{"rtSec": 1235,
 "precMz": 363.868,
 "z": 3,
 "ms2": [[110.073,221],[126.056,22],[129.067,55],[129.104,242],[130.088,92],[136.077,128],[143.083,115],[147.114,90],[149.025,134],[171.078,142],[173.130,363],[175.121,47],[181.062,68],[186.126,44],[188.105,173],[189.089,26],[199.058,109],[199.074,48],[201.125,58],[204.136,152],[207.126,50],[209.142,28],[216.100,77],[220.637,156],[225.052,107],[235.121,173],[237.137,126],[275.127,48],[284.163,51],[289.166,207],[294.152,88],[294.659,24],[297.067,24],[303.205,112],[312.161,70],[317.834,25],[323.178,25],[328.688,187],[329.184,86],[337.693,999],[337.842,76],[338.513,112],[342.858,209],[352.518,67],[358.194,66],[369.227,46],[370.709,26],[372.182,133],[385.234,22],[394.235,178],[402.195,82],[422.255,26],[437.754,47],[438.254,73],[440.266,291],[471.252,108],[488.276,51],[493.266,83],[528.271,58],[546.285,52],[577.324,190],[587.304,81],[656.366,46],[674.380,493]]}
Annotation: 147.114: y1, 204.136: y2, 303.205: y3, 440.266: y4, 220.637: y4^2, 577.324: y5, 289.166: y5^2, 674.380: y6, 337.693: y6^2, 394.235: y7^2, 437.754: y8^2, 488.276: y9^2, 216.100: b2, 129.104: y1-18, 130.088: y1-17, 186.126: y2-18, 422.255: y4-18, 329.184: y6-17^2, 199.074: b2-17, 188.105: a2, 358.194: precursor-17^3, 171.078: int TS-18, 173.130: int SL-28, 189.089: int TS, 201.125: int SL, 207.126: int PH-28, 209.142: int HV-28, 235.121: int PH, 237.137: int HV, 275.127: int HH, 372.182: int PHH, 471.252: int PHHV, 528.271: int PHHVG, 110.073: imm(H)
Proposed sequence: NTSLPHHVGK
Reliability: near certain, 99%
Mods: none; Molecular formula: C47H76N16O14; Calculated monoisotopic mass: 1088.5727 Da; Cleavages seen: 9 of 9; Taxon: Homo sapiens; Order not shown by the fragments: none

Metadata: The sample comes from Homo sapiens. Peptides were generated by digestion with trypsin. Fragmentation type: HCD.